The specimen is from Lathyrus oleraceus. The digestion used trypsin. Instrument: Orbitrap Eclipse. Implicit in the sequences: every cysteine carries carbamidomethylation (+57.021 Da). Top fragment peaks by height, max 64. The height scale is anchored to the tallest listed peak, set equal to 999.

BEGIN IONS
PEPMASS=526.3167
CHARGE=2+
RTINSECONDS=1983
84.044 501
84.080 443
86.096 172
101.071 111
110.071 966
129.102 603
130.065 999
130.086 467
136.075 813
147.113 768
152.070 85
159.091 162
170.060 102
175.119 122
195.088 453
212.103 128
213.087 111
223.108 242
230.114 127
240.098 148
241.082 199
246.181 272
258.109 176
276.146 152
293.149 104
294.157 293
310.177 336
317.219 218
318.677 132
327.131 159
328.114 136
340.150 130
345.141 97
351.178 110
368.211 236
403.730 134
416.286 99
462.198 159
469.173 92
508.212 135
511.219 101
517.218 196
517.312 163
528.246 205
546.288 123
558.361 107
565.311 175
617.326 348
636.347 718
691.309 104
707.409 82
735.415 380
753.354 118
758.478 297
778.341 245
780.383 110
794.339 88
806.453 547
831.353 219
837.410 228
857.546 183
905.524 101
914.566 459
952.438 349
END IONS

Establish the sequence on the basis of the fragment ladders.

The precursor appears at m/z 526.3167 with charge 2+; its neutral mass is 1050.619 Da.

y fragments, read from the C-terminus, starting with one water and one proton (19.018):
y1 147.113: +128.095 = K
y2 246.181: +99.068 = V
y3 317.219: +71.038 = A
y4 416.286: +99.067 = V
y6 558.361: +142.075 = possibly A + A
y8 758.478: +200.117 = a gap that fits L/I + S, or T + V (order open)
y9 857.546: +99.068 = V
y10 914.566: +57.020 = G
Spacing between the final y ion and MH+: 137.06 = H

Take a proton (1.007) as the start and read the b series from the N-terminus:
b2 195.088: +194.081 = a gap that fits G + H (order open)
b3 294.157: +99.069 = V
b? 565.311: +271.154 = a gap of unknown composition
b? 636.347: +71.036 = A
b? 735.415: +99.068 = V
b? 806.453: +71.038 = A
b? 905.524: +99.071 = V
Between the last b ion and the whole peptide (MH+ - H2O): 128.09 = K

Joining the ladders at b 565.311 and y 558.361: 71.04 = A

Combined: HGV[200.117]AAVAVK. These steps give only the mass of each gap.

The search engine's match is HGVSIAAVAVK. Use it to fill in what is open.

The gap of 200.117 is SI, calculated 200.116.
Whole peptide: calculated 1050.619 Da, measured 1050.619.

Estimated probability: 99%
Fragment assignments:
y1	147.113
y2	246.181
y3	317.219
y4	416.286
y6	558.361
y8	758.478
y9	857.546
y10	914.566
b2	195.088
b3	294.157
b6	565.311
b7	636.347
b7²⁺	318.677
b8	735.415
b8²⁺	368.211
b9	806.453
b9²⁺	403.730
b10	905.524
y1-H2O	129.102
y1-NH3	130.086
b3-H2O	276.146
precursor-H2O²⁺	517.312
imm(K-NH3)	84.080
imm(L/I)	86.096
imm(H)	110.071